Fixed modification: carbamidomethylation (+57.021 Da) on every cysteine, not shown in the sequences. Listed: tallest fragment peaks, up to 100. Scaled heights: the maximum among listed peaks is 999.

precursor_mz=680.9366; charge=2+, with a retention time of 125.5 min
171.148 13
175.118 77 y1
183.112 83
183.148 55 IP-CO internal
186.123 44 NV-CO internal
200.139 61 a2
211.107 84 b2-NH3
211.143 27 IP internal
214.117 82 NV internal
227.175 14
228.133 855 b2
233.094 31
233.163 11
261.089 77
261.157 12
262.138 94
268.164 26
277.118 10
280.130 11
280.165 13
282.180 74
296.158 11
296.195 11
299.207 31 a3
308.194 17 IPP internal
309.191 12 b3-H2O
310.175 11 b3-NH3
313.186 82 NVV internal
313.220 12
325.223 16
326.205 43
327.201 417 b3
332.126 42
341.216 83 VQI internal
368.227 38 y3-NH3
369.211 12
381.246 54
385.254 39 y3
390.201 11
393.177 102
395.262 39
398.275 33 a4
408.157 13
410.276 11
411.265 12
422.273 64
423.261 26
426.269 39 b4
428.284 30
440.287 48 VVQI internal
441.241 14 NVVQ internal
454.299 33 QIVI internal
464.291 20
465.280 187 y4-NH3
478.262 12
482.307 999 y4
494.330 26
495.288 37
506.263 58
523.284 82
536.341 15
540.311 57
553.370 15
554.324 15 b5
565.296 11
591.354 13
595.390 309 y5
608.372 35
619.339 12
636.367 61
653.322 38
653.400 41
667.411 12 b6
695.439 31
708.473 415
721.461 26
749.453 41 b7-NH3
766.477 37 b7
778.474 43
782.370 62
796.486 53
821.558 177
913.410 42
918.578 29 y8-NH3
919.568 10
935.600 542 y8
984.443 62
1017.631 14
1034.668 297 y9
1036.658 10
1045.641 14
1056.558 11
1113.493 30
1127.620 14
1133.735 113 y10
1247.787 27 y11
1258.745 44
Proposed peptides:
1) LNVVQIVIPPLR | near certain, 99%
Mods: none; Molecular formula: C64H113N17O15; Calculated mass: 1359.8602 Da; Backbone bonds with an ion: 10 of 11; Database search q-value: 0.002; Protein: Sigma-54 dependent transcriptional regulator (NITMOv2_3630, A0A0K2GHD4); Position in protein: 305-316; Order taken from the database: P10-L11

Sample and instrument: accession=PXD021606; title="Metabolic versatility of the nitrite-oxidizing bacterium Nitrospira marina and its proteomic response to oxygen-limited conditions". Sample organism: Nitrospira marina Nb-295. Recorded for this sample: strain: Nb-295; material: cells. The proteins underwent trypsin digestion. Which instrument? Q Exactive.